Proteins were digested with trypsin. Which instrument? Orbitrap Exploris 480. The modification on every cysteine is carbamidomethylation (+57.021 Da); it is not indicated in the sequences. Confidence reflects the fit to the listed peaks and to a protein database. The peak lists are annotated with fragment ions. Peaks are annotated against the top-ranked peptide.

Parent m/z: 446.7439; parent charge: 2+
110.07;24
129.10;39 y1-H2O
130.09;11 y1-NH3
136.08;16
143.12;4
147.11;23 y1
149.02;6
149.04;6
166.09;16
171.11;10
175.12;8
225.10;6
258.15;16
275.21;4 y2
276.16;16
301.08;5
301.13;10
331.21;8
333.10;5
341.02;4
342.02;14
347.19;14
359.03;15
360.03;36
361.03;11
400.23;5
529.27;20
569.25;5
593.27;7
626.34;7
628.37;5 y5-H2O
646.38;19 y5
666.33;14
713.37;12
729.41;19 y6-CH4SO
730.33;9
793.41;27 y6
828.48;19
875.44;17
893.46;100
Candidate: VM[Oxidation]EELKK
Confidence in the match: 90%
Not ruled out: none found
Elemental formula: C38H69N9O13S; Monoisotopic mass: 891.4736 Da; Precursor error: -0.3 ppm; Matched intensity: 24%; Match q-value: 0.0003; Precursor neutral mass: 891.473 Da; Order taken from the database: E3-L5